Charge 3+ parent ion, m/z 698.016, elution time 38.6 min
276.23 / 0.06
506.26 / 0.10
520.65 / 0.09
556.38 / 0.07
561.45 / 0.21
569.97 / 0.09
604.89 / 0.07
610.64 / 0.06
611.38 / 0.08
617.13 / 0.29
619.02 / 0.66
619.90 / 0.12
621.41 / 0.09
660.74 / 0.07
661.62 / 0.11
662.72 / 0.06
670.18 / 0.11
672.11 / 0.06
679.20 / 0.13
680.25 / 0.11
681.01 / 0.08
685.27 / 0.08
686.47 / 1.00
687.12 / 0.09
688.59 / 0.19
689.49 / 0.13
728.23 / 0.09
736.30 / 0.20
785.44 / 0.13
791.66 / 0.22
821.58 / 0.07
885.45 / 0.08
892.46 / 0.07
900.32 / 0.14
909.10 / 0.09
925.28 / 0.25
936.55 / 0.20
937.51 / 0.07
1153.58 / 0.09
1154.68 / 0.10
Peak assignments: 276.23 = y2, 506.26 = y4, 569.97 = b11-H2O^2+, 617.13 = y17^3+, 621.41 = y5, 679.20 = b13^2+ or y12^2+, 736.30 = y6 or b7, 791.66 = y14^2+, 909.10 = b17^2+, 925.28 = y17^2+, 936.55 = y8, 937.51 = y8 isotope
Plausible peptides:
  QDGPLPKPHSVSLN(deam)DTETR [high]
Elemental formula: C88H142N26O33
Calculated monoisotopic mass: 2091.0233 Da
Share of listed intensity explained: 30%
Protein: Vesicle-associated membrane protein-associated protein A (Vapa, Q9WV55)
Protein positions: 155-173
Taxon: Mus musculus
Measured neutral mass: 2091.026 Da

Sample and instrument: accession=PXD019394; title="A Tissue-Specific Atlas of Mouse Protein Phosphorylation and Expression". The biological source of the sample is Mus musculus. Sample conditions: run type: fraction series; material: brain; extract: whole proteome, in-gel tryptic digest; fraction: 10. Digested with trypsin. Setup: LTQ Orbitrap, CID. MS2 resolution: low (0.5 m/z tolerance).